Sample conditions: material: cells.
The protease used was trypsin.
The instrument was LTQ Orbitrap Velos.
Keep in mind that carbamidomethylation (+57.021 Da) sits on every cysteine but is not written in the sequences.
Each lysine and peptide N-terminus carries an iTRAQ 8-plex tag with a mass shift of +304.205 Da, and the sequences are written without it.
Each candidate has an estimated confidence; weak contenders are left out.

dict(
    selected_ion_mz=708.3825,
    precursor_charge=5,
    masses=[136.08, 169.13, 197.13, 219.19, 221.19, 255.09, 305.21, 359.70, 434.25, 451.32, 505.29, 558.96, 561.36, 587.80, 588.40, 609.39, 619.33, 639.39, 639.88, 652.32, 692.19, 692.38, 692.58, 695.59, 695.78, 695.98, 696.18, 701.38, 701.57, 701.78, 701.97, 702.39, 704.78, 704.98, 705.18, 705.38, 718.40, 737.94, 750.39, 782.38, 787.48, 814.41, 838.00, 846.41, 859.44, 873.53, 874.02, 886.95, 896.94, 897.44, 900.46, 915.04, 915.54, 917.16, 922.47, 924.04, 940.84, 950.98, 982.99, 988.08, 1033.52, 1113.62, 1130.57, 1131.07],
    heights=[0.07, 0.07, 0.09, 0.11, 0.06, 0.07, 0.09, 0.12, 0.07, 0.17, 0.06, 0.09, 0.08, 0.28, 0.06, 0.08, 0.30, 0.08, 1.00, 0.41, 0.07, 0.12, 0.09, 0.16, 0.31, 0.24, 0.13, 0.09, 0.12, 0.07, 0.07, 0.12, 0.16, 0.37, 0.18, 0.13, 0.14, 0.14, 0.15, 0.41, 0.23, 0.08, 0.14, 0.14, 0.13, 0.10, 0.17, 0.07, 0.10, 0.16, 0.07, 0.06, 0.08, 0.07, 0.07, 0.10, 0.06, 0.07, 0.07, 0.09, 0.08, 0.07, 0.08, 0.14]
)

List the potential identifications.
EANVAGKPVVTATQM[Oxidation]LESM[Oxidation]VTNPRPTR
Confidence: very strong

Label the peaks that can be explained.
y10^2+ = 587.80, y11^2+ = 652.32, y13^2+ = 782.38, y14^2+ = 846.41, y15^2+ = 896.94, y17^2+ = 982.99, y20^2+ = 1130.57, y22^3+ = 917.16, y23^3+ = 940.84, b1 = 434.25, b2 = 505.29, b3 = 619.33, b4 = 718.40, b7^2+ = 639.88, b9^2+ = 737.94, b10^2+ = 787.48, b11^2+ = 838.00, b12^2+ = 873.53, b13^2+ = 924.04, b14^2+ = 988.08, y13-CH4SO^2+ = 750.39, y14-CH4SO^2+ = 814.41, y17-CH4SO^2+ = 950.98, b4-NH3 = 701.38, b13-H2O^2+ = 915.04, b13-NH3^2+ = 915.54, precursor-CH4SO^5+ = 695.59, precursor-H2O^5+ = 704.78, precursor-NH3^5+ = 704.98, int(PV-CO) = 169.13, int(PV) = 197.13, precursor-CH4SO^5+ isotope = 695.78, precursor-CH4SO^5+ 2nd isotope = 695.98, precursor-CH4SO^5+ 3rd isotope = 696.18, precursor-NH3^5+ isotope = 705.18, precursor-NH3^5+ 2nd isotope = 705.38, b12^2+ isotope = 874.02, y15^2+ isotope = 897.44, y20^2+ isotope = 1131.07

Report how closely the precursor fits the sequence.
The error is -4.0 ppm relative to the theoretical m/z of 708.3854.

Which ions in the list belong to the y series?
y10, y11, y13, y14, y15, y17, y20, y22 and y23.

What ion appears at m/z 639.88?
The ion observed at m/z 639.88 is b7^2+. It represents the first 7 residues (EANVAGK), charge 2+.